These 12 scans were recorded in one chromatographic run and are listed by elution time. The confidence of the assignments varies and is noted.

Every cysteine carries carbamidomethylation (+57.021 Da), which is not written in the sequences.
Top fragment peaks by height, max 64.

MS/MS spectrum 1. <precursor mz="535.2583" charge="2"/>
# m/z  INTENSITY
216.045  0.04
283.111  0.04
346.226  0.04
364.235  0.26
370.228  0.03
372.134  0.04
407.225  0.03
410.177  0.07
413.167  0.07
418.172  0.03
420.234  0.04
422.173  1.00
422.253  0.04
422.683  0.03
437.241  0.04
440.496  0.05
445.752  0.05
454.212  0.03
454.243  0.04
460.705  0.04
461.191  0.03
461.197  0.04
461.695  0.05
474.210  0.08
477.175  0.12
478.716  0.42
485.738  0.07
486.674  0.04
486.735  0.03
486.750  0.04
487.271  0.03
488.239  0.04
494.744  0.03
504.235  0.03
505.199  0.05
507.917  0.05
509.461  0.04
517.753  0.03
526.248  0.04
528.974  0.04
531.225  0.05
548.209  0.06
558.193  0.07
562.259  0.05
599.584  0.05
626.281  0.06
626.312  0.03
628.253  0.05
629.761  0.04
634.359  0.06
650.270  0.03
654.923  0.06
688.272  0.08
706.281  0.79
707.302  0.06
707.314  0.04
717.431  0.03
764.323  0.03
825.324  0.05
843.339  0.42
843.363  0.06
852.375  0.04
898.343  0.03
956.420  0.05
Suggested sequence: IIHGTASY(+79.97)K, very strong, 99%
PTMs: phosphorylation on Y8
Fragment annotation:
477.175 → y(3) +SY(+79.97)K
548.209 → y(4) +A
706.281 → y(6) +GT
843.339 → y(7) +H
422.173 → y(7)(2+)
956.420 → y(8) +I
478.716 → y(8)(2+)
364.235 → b(3) +IIH
372.134 → y(2)-H2O
688.272 → y(6)-H2O
825.324 → y(7)-H2O
413.167 → y(7)-H2O(2+)
346.226 → b(3)-H2O
526.248 → parent-H2O(2+)

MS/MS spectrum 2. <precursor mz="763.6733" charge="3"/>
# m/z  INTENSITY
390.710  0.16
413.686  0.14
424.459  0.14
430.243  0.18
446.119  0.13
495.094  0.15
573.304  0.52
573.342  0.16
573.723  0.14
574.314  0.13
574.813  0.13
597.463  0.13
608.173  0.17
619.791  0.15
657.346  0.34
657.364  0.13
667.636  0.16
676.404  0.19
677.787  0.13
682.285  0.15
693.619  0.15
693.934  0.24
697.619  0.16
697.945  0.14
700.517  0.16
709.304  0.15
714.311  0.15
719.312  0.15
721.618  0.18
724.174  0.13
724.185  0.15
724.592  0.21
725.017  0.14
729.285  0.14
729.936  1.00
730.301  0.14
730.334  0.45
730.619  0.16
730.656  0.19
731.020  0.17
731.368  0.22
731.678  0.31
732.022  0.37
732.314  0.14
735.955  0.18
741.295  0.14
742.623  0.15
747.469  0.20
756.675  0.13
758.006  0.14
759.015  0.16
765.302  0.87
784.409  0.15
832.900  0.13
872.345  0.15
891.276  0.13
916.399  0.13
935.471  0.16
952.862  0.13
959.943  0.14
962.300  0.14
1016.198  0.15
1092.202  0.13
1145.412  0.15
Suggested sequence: AERTS(+79.97)PSS(+79.97)PAPLPHQEATPR, moderate, 65% or AERTS(+79.97)PS(+79.97)SPAPLPHQEATPR, very weak, 10% or AERTSPS(+79.97)S(+79.97)PAPLPHQEATPR, very weak, 5% or AERT(+79.97)SPSS(+79.97)PAPLPHQEATPR, very weak, 5% or none of these, very weak, 15%
The site of the modification is ambiguous.
Fragment annotation, taking the likeliest candidate:
573.304 → y(5)
935.471 → y(8) +PHQ
657.346 → y(12)(2+)
832.900 → y(15)(2+) +PSS(+79.97)
916.399 → y(16)(2+) +S(+79.97)
677.787 → b(12)(2+)
731.020 → parent-H3PO4(3+)
758.006 → parent-NH3(3+)

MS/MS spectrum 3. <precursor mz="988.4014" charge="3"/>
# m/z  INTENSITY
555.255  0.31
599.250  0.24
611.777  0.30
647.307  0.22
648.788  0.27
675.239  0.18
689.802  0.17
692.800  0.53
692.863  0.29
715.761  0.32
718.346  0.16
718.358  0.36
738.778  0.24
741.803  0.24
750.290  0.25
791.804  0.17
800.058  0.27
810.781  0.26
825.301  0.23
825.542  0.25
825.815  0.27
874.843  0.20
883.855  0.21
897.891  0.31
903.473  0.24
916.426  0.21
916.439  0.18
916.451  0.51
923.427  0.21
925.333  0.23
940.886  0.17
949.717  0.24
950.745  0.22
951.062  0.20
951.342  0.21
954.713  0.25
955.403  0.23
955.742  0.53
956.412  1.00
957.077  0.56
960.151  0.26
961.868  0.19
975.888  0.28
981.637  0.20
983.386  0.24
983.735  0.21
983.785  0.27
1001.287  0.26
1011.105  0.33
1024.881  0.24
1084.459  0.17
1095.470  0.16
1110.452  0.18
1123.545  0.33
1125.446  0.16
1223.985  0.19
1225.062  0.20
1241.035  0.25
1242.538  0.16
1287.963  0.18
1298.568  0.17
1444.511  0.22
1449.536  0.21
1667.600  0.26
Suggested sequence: AETEEAAHS(+79.97)VSQEMSVNS(+79.97)PTAQESQR, very weak, 25% or AET(+79.97)EEAAHSVSQEMSVNS(+79.97)PTAQESQR, very weak, 15% or AETEEAAHS(+79.97)VSQEMS(+79.97)VNSPTAQESQR, very weak, 15% or AETEEAAHSVS(+79.97)QEMSVNS(+79.97)PTAQESQR, very weak, 10% or none of these, very weak, 35%
The site of the modification is ambiguous.
Fragment annotation, taking the likeliest candidate:
647.307 → y(5)
718.346 → y(6) +A
916.451 → y(8) +PT
599.250 → y(10)(2+) +NS(+79.97)
648.788 → y(11)(2+) +V
1449.536 → b(13)
1667.600 → b(15) +MS
883.855 → b(16)(2+) +V
940.886 → b(17)(2+) +N
611.777 → b(12)-H3PO4(2+)
741.803 → b(14)-H3PO4(2+)
825.301 → b(15)-H2O(2+)
825.815 → b(15)-NH3(2+)
874.843 → b(16)-H2O(2+)
955.742 → parent-H3PO4(3+)

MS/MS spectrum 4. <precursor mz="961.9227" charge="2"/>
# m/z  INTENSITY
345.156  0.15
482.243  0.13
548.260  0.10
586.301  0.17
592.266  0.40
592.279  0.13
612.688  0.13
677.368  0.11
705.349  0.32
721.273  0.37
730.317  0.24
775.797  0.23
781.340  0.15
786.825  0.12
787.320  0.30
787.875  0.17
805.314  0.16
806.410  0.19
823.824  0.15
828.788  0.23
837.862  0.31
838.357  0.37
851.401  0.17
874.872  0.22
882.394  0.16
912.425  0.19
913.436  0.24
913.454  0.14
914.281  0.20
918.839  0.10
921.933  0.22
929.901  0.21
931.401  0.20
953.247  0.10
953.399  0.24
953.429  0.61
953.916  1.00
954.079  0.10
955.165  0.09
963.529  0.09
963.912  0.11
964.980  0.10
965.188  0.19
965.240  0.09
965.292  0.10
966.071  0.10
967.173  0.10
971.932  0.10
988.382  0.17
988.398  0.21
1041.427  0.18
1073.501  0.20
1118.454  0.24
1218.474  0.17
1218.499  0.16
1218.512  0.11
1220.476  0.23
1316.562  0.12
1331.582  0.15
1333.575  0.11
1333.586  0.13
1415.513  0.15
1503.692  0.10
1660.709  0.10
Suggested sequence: FTNTQITEHY(+79.97)STCIK, moderate, 70% or FTNTQITEHYS(+79.97)TCIK, very weak, 15% or none of these, very weak, 15%
The site of the modification is ambiguous.
Fragment annotation, taking the likeliest candidate:
988.398 → y(7)
1218.474 → y(9) +TE
1331.582 → y(10) +I
730.317 → y(11)(2+) +Q
837.862 → y(13)(2+) +NT
592.279 → b(5)
705.349 → b(6) +I
806.410 → b(7) +T
345.156 → b(3)-H2O
823.824 → b(13)-NH3(2+)
953.399 → parent-NH3(2+)
838.357 → y(13)(2+) iso1

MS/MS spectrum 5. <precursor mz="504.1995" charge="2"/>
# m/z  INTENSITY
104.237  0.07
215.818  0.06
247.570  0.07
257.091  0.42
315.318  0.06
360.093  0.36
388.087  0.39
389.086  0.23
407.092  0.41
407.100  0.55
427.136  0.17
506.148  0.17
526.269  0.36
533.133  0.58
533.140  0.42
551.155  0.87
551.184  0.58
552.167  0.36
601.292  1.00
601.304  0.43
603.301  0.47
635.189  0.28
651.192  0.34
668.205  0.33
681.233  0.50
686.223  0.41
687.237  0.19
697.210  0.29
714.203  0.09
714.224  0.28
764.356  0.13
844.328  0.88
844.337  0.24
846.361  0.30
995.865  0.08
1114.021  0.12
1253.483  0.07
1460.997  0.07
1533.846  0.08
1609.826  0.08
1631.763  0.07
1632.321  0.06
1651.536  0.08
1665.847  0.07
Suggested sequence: Y(+79.97)YGSYFK, moderate, 80% or YY(+79.97)GSYFK, very weak, 20%
The site of the modification is ambiguous.
Fragment annotation, taking the likeliest candidate:
601.292 → y(5)
764.356 → y(6) +Y
407.100 → b(2) +Y(+79.97)Y
551.155 → b(4) +GS
714.224 → b(5) +Y
526.269 → y(4)-H2O
389.086 → b(2)-H2O
533.140 → b(4)-H2O
686.223 → a(5)

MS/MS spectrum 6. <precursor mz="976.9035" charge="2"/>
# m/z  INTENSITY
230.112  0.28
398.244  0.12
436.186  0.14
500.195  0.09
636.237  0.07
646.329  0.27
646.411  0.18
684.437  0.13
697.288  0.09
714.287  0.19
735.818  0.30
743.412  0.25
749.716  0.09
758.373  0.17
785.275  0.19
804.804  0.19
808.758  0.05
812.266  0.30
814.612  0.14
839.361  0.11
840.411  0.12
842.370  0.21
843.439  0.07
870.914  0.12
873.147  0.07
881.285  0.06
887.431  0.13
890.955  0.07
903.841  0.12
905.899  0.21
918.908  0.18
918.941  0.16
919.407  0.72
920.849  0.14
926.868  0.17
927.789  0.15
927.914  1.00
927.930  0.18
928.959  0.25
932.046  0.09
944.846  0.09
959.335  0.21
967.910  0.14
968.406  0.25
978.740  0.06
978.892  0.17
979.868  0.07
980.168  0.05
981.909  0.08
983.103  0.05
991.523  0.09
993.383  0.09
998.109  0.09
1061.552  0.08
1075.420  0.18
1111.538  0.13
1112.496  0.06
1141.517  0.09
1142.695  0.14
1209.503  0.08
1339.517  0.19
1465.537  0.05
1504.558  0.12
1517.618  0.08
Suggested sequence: ATS(+79.97)EEDVSIKS(+79.97)PICEK, weak, 50% or AT(+79.97)SEEDVSIKS(+79.97)PICEK, very weak, 35% or none of these, very weak, 15%
The site of the modification is ambiguous.
Fragment annotation, taking the likeliest candidate:
436.186 → y(3) +CEK
646.329 → y(5) +PI
1141.517 → y(9)
812.266 → b(7)
1517.618 → b(13)
903.841 → b(15)(2+) +CE
843.439 → y(7)-H3PO4
758.373 → y(13)-H3PO4(2+)
500.195 → b(5)-H3PO4
714.287 → b(7)-H3PO4
881.285 → b(8)-H2O
1209.503 → b(11)-H3PO4
927.914 → parent-H3PO4(2+)
967.910 → parent-H2O(2+)
968.406 → parent-NH3(2+)

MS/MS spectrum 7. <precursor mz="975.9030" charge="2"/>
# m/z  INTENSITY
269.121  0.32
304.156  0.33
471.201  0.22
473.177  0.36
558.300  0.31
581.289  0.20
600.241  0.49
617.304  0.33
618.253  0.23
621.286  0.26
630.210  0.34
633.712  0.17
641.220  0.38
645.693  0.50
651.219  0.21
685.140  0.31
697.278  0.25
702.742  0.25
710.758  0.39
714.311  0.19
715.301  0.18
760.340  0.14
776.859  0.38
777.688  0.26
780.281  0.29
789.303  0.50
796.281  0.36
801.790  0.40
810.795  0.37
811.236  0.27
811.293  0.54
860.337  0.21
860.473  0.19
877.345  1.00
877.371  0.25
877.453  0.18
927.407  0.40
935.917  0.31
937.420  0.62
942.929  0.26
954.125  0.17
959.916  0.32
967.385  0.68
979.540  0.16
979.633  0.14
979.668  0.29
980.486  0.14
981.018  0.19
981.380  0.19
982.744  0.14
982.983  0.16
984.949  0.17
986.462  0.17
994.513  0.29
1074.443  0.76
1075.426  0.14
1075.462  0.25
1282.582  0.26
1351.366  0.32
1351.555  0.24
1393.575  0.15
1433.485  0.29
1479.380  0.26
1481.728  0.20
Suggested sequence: KVY(+79.97)ENYPTY(+79.97)DLTER, strong, 85% or none of these, very weak, 15%
PTMs: phosphorylation on Y3 and phosphorylation on Y9
Fragment annotation:
304.156 → y(2) +ER
1074.443 → y(8)
1351.555 → y(10) +NY
471.201 → b(3) +KVY(+79.97)
600.241 → b(4) +E
877.345 → b(6) +NY
1075.462 → b(8) +PT
1433.485 → b(10) +Y(+79.97)D
860.337 → b(6)-NH3
651.219 → b(9)-NH3(2+)
967.385 → parent-NH3(2+)

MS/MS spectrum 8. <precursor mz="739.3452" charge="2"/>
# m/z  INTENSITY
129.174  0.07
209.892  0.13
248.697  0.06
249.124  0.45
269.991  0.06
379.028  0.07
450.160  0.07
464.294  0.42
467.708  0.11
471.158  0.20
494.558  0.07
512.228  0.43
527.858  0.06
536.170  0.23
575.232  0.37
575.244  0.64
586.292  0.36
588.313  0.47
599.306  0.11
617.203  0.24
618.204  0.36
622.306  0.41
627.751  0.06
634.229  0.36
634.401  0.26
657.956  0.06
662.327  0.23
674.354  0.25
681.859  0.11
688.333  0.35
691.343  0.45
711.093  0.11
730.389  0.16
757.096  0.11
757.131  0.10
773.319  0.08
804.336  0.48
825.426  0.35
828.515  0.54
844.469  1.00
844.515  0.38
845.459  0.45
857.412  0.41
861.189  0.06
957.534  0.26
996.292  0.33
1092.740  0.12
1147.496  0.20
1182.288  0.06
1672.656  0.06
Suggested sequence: YNY(+79.97)IGLSQGNLR, weak, 60% or Y(+79.97)NYIGLSQGNLR, very weak, 25%
The site of the modification is ambiguous.
Fragment annotation, taking the likeliest candidate:
674.354 → y(6)
844.469 → y(8) +GL
957.534 → y(9) +I
634.229 → b(4)
804.336 → b(6) +GL
617.203 → b(4)-NH3

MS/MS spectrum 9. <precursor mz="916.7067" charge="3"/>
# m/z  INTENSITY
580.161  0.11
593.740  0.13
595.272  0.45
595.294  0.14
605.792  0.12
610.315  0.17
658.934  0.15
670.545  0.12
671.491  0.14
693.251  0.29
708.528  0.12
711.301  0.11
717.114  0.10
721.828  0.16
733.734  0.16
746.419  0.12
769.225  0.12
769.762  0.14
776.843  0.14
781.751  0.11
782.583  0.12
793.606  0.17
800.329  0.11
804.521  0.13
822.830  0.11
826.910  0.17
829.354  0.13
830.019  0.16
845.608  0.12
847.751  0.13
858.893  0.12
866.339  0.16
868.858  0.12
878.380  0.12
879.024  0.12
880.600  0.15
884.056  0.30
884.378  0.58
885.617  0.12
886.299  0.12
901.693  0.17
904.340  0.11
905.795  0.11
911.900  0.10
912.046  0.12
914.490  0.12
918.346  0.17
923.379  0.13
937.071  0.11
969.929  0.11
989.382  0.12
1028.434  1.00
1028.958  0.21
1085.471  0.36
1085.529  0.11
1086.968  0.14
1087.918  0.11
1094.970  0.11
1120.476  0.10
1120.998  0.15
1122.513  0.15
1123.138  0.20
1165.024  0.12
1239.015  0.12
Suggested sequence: S(+79.97)PDEALPGGLSGCSSGSGHSPY(+79.97)ALER, weak, 40% or S(+79.97)PDEALPGGLSGCSSGSGHS(+79.97)PYALER, weak, 40% or none of these, very weak, 20%
The site of the modification is ambiguous.
Fragment annotation, taking the likeliest candidate:
822.830 → y(15)(2+)
866.339 → y(16)(2+) +S
1028.434 → y(20)(2+)
1120.476 → y(22)(2+) +AL
580.161 → b(5)
693.251 → b(6) +L
904.340 → b(9) +PGG
595.272 → b(6)-H3PO4
911.900 → b(20)-H3PO4(2+)
884.056 → parent-H3PO4(3+)

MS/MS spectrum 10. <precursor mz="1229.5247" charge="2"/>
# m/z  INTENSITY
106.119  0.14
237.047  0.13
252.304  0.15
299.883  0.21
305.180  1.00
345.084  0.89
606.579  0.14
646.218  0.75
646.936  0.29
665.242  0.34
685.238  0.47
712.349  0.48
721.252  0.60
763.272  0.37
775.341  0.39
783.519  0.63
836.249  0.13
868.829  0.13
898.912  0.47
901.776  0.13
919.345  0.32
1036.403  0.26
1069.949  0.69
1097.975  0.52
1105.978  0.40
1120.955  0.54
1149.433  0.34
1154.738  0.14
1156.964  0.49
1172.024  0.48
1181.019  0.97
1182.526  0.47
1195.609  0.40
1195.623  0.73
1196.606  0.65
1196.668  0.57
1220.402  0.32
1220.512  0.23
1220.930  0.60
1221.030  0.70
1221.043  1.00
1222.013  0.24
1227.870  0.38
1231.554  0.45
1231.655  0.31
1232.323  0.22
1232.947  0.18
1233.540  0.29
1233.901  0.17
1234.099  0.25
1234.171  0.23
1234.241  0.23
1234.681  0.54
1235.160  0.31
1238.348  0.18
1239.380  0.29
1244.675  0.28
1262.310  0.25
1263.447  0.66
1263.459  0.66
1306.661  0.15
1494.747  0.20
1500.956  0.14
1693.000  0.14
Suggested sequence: TFATY(+79.97)GY(+79.97)ALDPSLDNHQVSAK, moderate, 75% or T(+79.97)FATY(+79.97)GYALDPSLDNHQVSAK, very weak, 10% or T(+79.97)FATYGY(+79.97)ALDPSLDNHQVSAK, very weak, 5% or none of these, very weak, 10%
The site of the modification is ambiguous.
Fragment annotation, taking the likeliest candidate:
305.180 → y(3) +SAK
1195.609 → y(11)
712.349 → y(13)(2+) +LD
1494.747 → y(14) +A
1069.949 → y(18)(2+)
721.252 → b(6)
1263.447 → b(10)
1120.955 → b(19)(2+)
646.218 → b(5)-H2O
1220.512 → parent-H2O(2+)
1221.030 → parent-NH3(2+)

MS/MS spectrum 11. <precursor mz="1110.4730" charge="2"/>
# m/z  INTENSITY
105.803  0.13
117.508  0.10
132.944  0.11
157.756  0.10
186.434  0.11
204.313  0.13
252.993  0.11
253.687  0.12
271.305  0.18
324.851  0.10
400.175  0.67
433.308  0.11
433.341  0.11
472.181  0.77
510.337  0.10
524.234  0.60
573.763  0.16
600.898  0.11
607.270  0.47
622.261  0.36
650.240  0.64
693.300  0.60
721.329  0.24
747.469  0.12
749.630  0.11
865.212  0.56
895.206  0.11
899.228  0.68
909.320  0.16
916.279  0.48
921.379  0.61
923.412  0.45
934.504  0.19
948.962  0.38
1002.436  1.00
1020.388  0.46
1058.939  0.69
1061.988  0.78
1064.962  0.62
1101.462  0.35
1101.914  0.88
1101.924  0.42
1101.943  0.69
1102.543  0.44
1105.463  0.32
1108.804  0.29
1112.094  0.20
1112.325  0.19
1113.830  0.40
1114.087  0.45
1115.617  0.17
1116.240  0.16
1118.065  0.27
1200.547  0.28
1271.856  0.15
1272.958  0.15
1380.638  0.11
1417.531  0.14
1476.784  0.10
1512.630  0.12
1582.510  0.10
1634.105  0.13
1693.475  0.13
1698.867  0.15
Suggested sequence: (-17.03)-QPSVETLDS(+79.97)PTGSHVEWCK, weak, 55% or (-17.03)-QPSVET(+79.97)LDSPTGSHVEWCK, very weak, 30%
The site of the modification is ambiguous.
Fragment annotation, taking the likeliest candidate:
622.261 → y(4)
721.329 → y(5) +V
1002.436 → y(8) +GSH
1200.547 → y(10) +PT
524.234 → b(5)
1020.388 → b(9)
607.270 → b(6)-H2O
1101.462 → parent-H2O(2+)
1101.943 → parent-NH3(2+)

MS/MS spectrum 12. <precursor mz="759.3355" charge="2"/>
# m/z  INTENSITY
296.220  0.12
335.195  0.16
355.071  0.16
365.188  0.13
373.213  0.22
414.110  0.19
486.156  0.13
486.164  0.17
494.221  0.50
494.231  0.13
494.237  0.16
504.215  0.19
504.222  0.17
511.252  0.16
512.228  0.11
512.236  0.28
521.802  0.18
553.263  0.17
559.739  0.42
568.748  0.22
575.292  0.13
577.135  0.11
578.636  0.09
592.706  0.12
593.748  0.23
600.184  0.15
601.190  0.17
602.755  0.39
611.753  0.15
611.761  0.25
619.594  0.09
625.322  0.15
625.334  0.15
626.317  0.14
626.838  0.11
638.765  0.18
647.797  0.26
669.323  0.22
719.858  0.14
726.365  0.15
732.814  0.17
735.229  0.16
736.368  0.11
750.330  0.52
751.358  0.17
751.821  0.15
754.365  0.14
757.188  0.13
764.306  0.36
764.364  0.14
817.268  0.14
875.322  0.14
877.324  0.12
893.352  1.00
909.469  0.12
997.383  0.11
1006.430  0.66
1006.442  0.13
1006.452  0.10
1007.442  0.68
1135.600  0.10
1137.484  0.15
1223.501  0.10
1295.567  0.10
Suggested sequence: (-17.03)-QLASELEY(+79.97)DMKK, strong, 90%
PTMs: cyclisation to pyroglutamate on the N-terminus and phosphorylation on Y8
Fragment annotation:
764.306 → y(5)
893.352 → y(6) +E
1006.430 → y(7) +L
611.753 → y(9)(2+) +SE
512.236 → b(5)
625.322 → b(6) +L
754.365 → b(7) +E
997.383 → b(8) +Y(+79.97)
875.322 → y(6)-H2O
602.755 → y(9)-H2O(2+)
638.765 → y(10)-NH3(2+)
365.188 → b(4)-H2O
494.221 → b(5)-H2O
726.365 → a(7)
750.330 → parent-H2O(2+)
486.164 → internal LEY(+79.97)
601.190 → internal LEY(+79.97)D
1007.442 → y(7) iso1

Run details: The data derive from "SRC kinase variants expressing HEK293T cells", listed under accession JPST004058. Sample organism: Homo sapiens. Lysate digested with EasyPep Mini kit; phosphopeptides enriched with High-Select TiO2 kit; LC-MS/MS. Sample details: strain: HEK293T; material: cell lysate; extract: TiO2 phosphopeptide enrichment. Enzymatic digestion was performed using trypsin.